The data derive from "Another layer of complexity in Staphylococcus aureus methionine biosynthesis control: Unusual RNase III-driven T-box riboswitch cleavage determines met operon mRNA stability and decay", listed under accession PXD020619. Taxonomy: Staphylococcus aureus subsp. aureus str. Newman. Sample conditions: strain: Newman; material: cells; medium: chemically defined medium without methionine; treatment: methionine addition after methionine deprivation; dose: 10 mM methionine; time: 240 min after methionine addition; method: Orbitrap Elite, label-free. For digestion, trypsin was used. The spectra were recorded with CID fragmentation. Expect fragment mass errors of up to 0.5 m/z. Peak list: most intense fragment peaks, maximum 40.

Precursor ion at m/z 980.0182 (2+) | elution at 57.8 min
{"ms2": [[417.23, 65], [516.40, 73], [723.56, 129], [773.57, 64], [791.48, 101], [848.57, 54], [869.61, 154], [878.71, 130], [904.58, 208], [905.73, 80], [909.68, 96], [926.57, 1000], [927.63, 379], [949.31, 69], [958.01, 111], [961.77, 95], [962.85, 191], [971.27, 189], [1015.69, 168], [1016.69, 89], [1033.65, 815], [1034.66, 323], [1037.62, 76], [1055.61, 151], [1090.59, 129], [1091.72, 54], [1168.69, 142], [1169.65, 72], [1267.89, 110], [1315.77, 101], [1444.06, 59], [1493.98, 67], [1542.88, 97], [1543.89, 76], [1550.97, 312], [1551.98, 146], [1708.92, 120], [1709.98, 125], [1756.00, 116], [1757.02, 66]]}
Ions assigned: none made
Proposed peptide: none found